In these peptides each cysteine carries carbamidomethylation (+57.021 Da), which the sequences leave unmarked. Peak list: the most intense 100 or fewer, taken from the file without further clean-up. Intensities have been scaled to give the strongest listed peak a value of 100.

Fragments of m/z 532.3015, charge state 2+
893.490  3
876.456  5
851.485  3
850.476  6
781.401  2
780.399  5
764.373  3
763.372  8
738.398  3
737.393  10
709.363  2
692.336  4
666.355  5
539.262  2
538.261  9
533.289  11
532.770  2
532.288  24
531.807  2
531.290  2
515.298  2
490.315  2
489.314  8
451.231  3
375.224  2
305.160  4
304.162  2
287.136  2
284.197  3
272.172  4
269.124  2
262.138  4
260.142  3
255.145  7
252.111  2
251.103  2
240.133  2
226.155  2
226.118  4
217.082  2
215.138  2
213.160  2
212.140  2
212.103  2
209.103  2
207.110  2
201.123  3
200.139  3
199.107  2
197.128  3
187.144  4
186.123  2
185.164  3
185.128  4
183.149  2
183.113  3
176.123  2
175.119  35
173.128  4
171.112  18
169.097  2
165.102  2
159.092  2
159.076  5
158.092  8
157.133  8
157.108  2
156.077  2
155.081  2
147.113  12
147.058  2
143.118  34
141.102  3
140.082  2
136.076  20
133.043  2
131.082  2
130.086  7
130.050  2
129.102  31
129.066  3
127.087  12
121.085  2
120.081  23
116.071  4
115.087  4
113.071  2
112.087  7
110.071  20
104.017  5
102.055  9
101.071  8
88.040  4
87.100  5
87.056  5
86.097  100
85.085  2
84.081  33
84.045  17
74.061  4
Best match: AVIAK(+43.01)SFER
Estimated confidence: 90%
PTMs: carbamylation on K5 | Chemical formula: C47H78N14O14 | Calculated monoisotopic mass: 1062.5822 Da | Mass error: +5.9 ppm | Matched intensity: 48% | Backbone bonds with an ion: 7 of 8 | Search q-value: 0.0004 | Measured neutral mass: 1062.588 Da | Residues whose order the peaks leave open: A1-V2
Peaks accounted for: 86.097 imm(L/I), 175.119 y1, 143.118 a2, 120.081 imm(F), 171.112 b2, 84.045 imm(E-H2O), 102.055 imm(E), 538.261 y4, 763.372 y6-NH3, 157.133 internal IA-CO, 158.092 y1-NH3, 112.087 imm(R-NH3), 780.399 y6, 87.100 imm(L/I) isotope, 876.456 y7-NH3, 692.336 y5-NH3, 185.128 internal IA, 451.231 y3, 764.373 y6-NH3 isotope, 893.490 y7, 185.164 internal VI-CO, 284.197 b3, 157.108 y1-H2O, 709.363 y5, 539.262 y4 isotope, 121.085 imm(F) isotope, 176.123 y1 isotope, 304.162 y2, 287.136 y2-NH3, 781.401 y6 isotope, 213.160 internal VI

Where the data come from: The enzyme used for digestion was trypsin. Frag. method: HCD.